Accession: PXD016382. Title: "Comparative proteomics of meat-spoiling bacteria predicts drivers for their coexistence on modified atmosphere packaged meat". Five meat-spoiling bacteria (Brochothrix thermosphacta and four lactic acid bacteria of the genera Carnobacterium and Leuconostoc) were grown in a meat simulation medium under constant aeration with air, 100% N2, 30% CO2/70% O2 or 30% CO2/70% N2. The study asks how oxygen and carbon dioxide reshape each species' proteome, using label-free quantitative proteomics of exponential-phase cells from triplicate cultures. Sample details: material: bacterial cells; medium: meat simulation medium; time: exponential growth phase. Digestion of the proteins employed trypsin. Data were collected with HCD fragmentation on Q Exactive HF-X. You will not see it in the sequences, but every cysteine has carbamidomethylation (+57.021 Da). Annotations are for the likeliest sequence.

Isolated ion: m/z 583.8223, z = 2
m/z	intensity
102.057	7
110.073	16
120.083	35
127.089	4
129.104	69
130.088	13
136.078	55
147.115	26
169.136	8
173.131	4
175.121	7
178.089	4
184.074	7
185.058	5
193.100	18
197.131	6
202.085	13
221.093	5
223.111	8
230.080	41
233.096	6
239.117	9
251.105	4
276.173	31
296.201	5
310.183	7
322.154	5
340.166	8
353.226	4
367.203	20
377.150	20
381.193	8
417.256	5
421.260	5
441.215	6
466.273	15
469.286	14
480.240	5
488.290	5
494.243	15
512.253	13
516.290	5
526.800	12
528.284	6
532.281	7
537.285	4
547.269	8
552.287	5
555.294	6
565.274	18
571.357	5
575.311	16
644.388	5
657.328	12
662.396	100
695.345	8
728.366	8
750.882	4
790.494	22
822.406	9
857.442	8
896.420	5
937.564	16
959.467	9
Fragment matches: y1 +K (147.115); y2 +Y (310.183); y3 +G (367.203); y4 +V (466.273); y6 +PV (662.396); y7 +K (790.494); y8 +F (937.564); y8++ (469.286); y9++ +D (526.800); b2 +ND (230.080); b3 +F (377.150); y1-H2O (129.104); y1-NH3 (130.088); a2 (202.085); parent-NH3++ (575.311); internal-PV-CO (169.136); internal-GY-CO (193.100); internal-PV (197.131); internal-GY (221.093); internal-FK (276.173); internal-PVV (296.201); internal-PVVG (353.226); internal-PVVGY (516.290); imm F (120.083); imm Y (136.078)
Best hit: NDFKPVVGYK (almost certain)
Monoisotopic mass: 1165.6132 Da
Mass error: +14.5 ppm
Share of listed intensity explained: 67%
Cleavages seen: 8 of 9
Species: Carnobacterium maltaromaticum
Observed mass: 1165.630 Da